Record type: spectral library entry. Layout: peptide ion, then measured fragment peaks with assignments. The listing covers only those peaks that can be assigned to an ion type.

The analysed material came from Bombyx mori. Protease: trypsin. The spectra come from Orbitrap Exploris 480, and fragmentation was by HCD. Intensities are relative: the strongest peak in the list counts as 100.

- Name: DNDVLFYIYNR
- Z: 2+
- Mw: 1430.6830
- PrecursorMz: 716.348
mass,rel. int.,annotation
158.093,5,y1-17
175.119,26,y1
202.083,6,a2
212.067,6,b2-18
213.050,6,b2-17
230.078,40,b2
261.160,6,int LF
272.136,8,y2-17
289.163,8,y2
311.139,7,int FY
327.094,8,b3-18
328.078,21,b3-17
345.105,100,b3
416.179,10,a4
424.224,10,int LFY
427.146,6,b4-17
435.199,10,y3-17
444.174,15,b4
452.226,20,y3
565.311,19,y4
728.375,44,y5
875.443,69,y6
971.505,4,y7-17
988.528,76,y7
1087.594,13,y8
1202.627,9,y9
Est. probability: 99%

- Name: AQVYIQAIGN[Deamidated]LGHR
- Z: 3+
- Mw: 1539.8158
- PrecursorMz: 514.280
mass,rel. int.,annotation
158.093,15,y1-17
175.119,80,y1
183.077,38,b2-17
200.103,100,b2
242.150,16,int AIG
299.171,23,b3
313.187,14,int IQA
369.199,30,y3
465.256,16,y4-17
482.284,89,y4
597.314,18,y5
654.332,97,y6
767.423,32,y7
838.460,31,y8
949.495,16,y9-17
966.523,22,y9
Est. probability: 99%

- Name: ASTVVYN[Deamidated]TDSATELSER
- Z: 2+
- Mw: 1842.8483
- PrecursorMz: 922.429
mass,rel. int.,annotation
173.129,8,int TV-28
175.119,12,y1
201.124,9,int TV
242.114,48,b3-18
260.124,14,b3
331.197,11,a4
341.182,50,b4-18
359.193,31,b4
391.193,6,y3
430.268,6,a5
440.251,8,b5-18
458.261,9,b5
504.280,11,y4
693.803,7,y12(2+)
734.369,8,y6
805.406,6,y7
892.437,26,y8
1007.465,18,y9
1108.513,32,y10
1223.540,74,y11
1368.599,8,y12-18
1386.605,100,y12
1485.671,37,y13
Est. probability: 99%

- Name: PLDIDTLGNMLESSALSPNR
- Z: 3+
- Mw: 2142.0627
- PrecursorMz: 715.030
mass,rel. int.,annotation
173.129,21,int LS-28
175.120,29,y1
183.149,75,a2
201.124,28,int LS
211.145,65,b2
215.140,18,int TL
243.134,19,int LE
326.172,37,b3
369.189,23,y3-17
386.215,49,y3
473.247,100,y4
554.285,27,b5
586.332,80,y5
655.328,22,b6
657.371,51,y6
744.408,69,y7
825.434,18,b8
831.434,86,y8
939.480,73,b9
960.477,94,y9
1053.495,18,b10-17
1070.519,43,b10
1073.559,30,y10
Est. probability: 99%